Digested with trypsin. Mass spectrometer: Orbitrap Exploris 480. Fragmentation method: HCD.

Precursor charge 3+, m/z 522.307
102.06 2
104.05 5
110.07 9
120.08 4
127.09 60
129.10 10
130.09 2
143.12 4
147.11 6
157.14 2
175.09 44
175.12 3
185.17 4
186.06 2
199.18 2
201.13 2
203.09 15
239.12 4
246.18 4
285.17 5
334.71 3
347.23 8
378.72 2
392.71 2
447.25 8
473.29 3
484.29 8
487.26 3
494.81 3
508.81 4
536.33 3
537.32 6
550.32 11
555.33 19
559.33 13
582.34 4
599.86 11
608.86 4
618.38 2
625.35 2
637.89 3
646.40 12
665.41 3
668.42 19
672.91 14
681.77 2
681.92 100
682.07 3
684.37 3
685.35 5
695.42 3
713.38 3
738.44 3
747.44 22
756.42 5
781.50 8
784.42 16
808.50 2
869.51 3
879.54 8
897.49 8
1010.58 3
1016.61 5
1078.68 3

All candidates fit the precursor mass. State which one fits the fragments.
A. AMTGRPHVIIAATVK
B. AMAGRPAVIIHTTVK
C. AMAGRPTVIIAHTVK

AMAGRPTVIIAHTVK, candidate C. b and y ions matched to peaks: 6 for A, 8 for B and 18 for C.

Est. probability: 0.99
Interpreted peaks: 104.05 is Imm-M, 110.07 is Imm-H, 129.10 is y1-H2O, 130.09 is y1-NH3, 147.11 is y1, 175.09 is a2, 201.13 is int. TV, 203.09 is b2, 239.12 is int. HT, 246.18 is y2, 285.17 is int. AGR, 334.71 is y6(2+), 347.23 is y3, 392.71 is b8(2+), 484.29 is y4, 537.32 is y5-H2O, 555.33 is y5, 637.89 is y12-NH3(2+), 646.40 is y12(2+), 668.42 is y6, 672.91 is y13-H2O(2+), 681.92 is y13(2+), 685.35 is b7, 738.44 is y14-H2O(2+), 747.44 is y14(2+), 756.42 is a8, 781.50 is y7, 784.42 is b8, 869.51 is a9, 897.49 is b9, 1010.58 is b10, 1078.68 is y10